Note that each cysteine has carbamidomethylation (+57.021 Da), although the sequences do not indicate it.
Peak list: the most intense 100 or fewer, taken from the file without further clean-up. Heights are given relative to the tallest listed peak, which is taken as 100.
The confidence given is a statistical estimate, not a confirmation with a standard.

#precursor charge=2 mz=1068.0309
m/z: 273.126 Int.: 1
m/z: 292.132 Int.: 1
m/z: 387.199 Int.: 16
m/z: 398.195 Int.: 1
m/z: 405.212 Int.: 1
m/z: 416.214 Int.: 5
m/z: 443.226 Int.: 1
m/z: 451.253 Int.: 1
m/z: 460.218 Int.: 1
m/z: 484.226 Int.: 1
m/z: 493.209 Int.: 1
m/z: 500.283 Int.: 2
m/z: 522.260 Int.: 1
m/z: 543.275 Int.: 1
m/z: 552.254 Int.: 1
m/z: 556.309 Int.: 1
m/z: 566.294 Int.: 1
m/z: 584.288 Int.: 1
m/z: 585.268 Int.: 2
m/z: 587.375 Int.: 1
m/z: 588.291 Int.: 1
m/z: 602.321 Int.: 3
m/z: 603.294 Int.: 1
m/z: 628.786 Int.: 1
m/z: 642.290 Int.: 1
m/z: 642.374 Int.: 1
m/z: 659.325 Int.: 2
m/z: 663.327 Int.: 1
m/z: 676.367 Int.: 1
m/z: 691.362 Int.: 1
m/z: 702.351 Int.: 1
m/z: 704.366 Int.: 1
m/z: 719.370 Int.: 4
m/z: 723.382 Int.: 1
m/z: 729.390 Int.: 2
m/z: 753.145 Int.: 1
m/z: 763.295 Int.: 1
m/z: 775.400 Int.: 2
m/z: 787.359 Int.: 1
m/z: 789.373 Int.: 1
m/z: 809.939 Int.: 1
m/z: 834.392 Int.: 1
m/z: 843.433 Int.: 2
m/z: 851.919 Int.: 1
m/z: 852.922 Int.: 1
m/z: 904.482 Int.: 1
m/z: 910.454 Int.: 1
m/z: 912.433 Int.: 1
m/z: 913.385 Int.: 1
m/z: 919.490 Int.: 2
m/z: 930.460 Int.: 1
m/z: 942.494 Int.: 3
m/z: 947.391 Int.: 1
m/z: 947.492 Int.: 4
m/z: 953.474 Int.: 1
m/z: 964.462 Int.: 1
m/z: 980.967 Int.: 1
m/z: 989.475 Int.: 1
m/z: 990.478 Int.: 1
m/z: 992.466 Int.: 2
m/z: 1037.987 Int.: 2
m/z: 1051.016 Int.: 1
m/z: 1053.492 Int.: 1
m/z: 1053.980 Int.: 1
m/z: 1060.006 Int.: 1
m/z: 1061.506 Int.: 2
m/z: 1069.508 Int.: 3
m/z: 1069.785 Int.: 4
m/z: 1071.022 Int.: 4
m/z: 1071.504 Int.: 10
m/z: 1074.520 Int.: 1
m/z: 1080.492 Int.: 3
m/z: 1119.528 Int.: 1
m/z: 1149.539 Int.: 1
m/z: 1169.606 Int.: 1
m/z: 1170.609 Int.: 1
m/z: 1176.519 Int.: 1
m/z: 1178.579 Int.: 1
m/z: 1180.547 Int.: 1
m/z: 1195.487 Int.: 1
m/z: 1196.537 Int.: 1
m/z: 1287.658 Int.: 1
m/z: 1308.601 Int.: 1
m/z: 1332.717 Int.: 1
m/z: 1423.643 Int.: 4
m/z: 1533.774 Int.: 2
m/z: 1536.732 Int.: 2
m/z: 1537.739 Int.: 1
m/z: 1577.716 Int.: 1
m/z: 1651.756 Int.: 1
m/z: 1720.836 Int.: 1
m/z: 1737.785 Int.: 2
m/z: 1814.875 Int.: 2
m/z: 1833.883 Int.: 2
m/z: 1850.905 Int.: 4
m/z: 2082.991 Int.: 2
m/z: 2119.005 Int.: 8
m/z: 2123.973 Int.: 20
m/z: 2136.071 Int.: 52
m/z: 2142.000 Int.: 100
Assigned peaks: 387.20 y_3; 500.28 y_4; 729.39 y_6; 843.43 y_7; 942.49 y_8; 1533.77 y_14; 1833.88 y_16; 416.21 b_4; 659.33 b_6; 1080.49 b_10; 851.92 y_15-NH3^2; 584.29 b_5-H2O; 585.27 b_5-NH3; 642.29 b_6-NH3; 1176.52 b_11-NH3
Possible peptides:
  STLNWGGSYNIVNQTIPDR: 0.90
Modified residues: none | Calculated mass: 2134.0443 Da | Matched intensity: 13% | Cleavages seen: 10 of 18 | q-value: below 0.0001 | Species: Flavobacterium johnsoniae | Observed mass: 2134.047 Da | Order taken from the database: S1-L3, G7-N10, Q14-T15, P17-R19

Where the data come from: Sample origin: Flavobacterium johnsoniae. Digestion of the proteins employed trypsin. Instrument: timsTOF Pro.